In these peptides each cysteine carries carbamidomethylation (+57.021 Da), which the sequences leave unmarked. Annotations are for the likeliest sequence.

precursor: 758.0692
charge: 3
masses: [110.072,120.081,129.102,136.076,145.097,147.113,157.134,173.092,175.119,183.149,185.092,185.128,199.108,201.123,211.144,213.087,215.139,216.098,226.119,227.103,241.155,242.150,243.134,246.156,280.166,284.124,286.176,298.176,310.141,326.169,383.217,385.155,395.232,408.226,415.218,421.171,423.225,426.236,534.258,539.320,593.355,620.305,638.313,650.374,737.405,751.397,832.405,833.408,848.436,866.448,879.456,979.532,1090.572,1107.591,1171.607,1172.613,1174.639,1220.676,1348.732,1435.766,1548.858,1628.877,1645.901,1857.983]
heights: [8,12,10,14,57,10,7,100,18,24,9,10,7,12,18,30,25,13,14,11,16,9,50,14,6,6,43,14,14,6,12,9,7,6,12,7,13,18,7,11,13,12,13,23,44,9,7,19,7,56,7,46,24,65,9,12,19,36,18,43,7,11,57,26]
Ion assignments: 173.092 -> b2; 1107.591 -> y10; 145.097 -> a2; 1645.901 -> y15; 866.448 -> y8; 243.134 -> internal-LE; 979.532 -> y9; 737.405 -> y7; 286.176 -> b3; 1435.766 -> y13; 1220.676 -> y11; 213.087 -> internal-PD; 1857.983 -> y17; 215.139 -> internal-LE-CO; 183.149 -> internal-PL-CO; 1090.572 -> y10-NH3; 650.374 -> y6; 211.144 -> internal-PL; 1348.732 -> y12; 426.236 -> internal-PLSQ; 175.119 -> y1; 310.141 -> internal-PDP; 246.156 -> y2; 298.176 -> internal-PLS; 423.225 -> internal-PDPL; 216.098 -> internal-SQ; 593.355 -> y5; 638.313 -> internal-PDPLSQ; 201.123 -> internal-LS; 383.217 -> y3; 415.218 -> b4; 227.103 -> internal-EP; 1628.877 -> y15-NH3; 539.320 -> internal-PLSQI; 185.128 -> internal-AL; 185.092 -> internal-PD-CO; 242.150 -> internal-QI; 110.072 -> imm H; 848.436 -> y8-H2O; 157.134 -> internal-AL-CO; 199.108 -> internal-EP-CO; 1548.858 -> y14; 326.169 -> internal-DPL; 280.166 -> internal-PLS-H2O
Assignment: TALEPDPLSQIQIESGPLHAR
ID confidence: very high
Mods: none | Molecular formula: C99H162N28O33 | Calculated mass: 2271.1859 Da | Precursor error: -0.1 ppm | Explained intensity: 83% | Bond coverage: 17 of 20 | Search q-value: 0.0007 | Residues the ladder does not order: T1-A2, P5-D6, P17-L18

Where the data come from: Species listed for the study: Spodoptera frugiperda and Trichoplusia ni. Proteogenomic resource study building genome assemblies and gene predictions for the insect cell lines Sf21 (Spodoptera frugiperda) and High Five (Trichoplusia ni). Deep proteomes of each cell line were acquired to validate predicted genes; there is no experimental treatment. Sample conditions: strain: Sf21; material: cells; extract: tryptic peptides, high pH reversed-phase prefractionated; method: MaxQuant Andromeda peak list, HCD FTMS. Digestion was done with trypsin. These are deconvoluted peaks, so an ion of higher charge, the precursor included, can appear at its 1+ m/z.